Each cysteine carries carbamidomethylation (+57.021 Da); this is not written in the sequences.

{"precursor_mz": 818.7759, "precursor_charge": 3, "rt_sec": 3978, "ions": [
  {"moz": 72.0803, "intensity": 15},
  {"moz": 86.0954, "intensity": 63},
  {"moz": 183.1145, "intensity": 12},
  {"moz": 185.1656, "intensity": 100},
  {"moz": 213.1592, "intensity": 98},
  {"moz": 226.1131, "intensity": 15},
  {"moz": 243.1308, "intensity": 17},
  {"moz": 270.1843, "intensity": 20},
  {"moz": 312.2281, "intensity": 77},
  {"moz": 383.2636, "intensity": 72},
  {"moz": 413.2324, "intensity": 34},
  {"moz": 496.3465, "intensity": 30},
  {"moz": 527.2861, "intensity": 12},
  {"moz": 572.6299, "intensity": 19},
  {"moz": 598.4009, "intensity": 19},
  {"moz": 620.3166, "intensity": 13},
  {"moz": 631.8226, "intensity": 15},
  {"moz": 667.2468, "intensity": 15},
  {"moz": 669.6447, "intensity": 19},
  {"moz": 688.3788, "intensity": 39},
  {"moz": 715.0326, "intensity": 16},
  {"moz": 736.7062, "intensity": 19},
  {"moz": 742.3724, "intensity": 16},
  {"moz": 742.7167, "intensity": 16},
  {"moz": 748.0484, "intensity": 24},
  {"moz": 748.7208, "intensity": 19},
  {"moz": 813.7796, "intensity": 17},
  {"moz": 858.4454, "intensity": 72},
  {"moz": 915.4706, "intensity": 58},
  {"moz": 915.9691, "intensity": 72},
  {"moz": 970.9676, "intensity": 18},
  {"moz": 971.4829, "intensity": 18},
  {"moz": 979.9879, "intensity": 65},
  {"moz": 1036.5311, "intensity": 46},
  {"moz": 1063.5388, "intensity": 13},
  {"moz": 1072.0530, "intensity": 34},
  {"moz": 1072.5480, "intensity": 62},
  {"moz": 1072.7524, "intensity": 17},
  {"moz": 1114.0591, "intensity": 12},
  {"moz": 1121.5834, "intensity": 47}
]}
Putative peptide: VIVAIENPQDITVQSARPYGQR
Assignment confidence: 0.90
Chemical formula: C107H176N32O34
Monoisotopic mass: 2453.3027 Da
Error: +1.3 ppm
Intensity explained: 76%
Backbone bonds with an ion: 9 of 21
Source protein: Small ribosomal subunit protein uS2 (L484_003583, W9RF52)
Residues: 69-90
Measured neutral mass: 2453.306 Da
Interpreted peaks: 72.0803 [immonium V], 86.0954 [immonium L/I], 185.1656 [a2], 213.1592 [b2], 312.2281 [b3], 383.2636 [b4], 496.3465 [b5], 620.3166 [y5], 631.8226 [y11++], 688.3788 [y12++], 715.0326 [y19+++], 858.4454 [y15++], 915.4706 [y16++], 915.9691 [y16++ isotope], 970.9676 [y17-H2O++], 971.4829 [y17-NH3++], 979.9879 [y17++], 1036.5311 [y18++], 1063.5388 [y19-NH3++], 1072.0530 [y19++], 1072.5480 [y19++ isotope], 1121.5834 [y20++]

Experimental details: The biological material was derived from Morus alba. Sample conditions: material: suspension culture cells; extract: total protein, phenol extraction, tryptic digest. Peptides were produced with trypsin as the protease. Measured on 6550 iFunnel Q-TOF LC/MS (CID).